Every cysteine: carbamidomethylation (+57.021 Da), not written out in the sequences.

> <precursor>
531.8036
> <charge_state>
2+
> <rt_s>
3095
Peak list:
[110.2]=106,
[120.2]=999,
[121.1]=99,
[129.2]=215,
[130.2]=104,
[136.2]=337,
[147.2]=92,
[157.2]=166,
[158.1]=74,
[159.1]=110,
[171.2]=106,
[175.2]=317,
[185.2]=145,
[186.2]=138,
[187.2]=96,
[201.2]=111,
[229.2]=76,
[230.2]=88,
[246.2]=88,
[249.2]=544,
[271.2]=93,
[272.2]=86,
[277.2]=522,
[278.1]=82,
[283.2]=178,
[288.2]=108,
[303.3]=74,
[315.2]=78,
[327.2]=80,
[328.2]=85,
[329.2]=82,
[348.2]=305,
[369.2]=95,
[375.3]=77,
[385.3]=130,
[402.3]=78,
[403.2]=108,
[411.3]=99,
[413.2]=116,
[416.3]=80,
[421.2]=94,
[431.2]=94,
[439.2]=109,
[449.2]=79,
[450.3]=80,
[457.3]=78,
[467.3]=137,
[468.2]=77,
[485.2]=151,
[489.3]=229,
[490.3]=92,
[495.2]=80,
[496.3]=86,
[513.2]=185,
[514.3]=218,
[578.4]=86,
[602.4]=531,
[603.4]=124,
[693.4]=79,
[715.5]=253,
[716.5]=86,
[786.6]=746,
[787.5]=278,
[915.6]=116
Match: FEAILSNLR
Confidence: very high, 99%
Chemical formula: C48H79N13O14
Error: +5.4 ppm
Bonds covered: 8 of 8
Species: Trypanosoma brucei
Neutral mass: 1061.593 Da
Annotated peaks:
ion	m/z
y1-H2O+	157.2
y1+	175.2
a2+	249.2
b2+	277.2
y2+	288.2
b3+	348.2
y3-NH3+	385.3
y3+	402.3
y8-H2O++	449.2
y4+	489.3
y4+ M+1	490.3
y5+	602.4
y5+ M+1	603.4
y6+	715.5
y6+ M+1	716.5
y7+	786.6
y7+ M+1	787.5
y8+	915.6

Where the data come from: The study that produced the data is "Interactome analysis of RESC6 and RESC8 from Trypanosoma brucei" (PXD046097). The sample is from Trypanosoma brucei. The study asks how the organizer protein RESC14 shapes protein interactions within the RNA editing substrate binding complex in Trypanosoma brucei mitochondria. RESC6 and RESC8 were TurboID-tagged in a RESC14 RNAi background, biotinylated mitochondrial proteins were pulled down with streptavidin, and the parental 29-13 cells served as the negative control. Sample details: strain: procyclic form 29-13; material: mitochondrial extract; extract: streptavidin pulldown of biotinylated proteins; genotype: RESC8-TurboID, RESC14 RNAi. Protein cleavage by trypsin. Recorded with HCD fragmentation (instrument: Orbitrap Fusion Lumos). Low-resolution MS/MS; allow 0.5 m/z on fragment masses.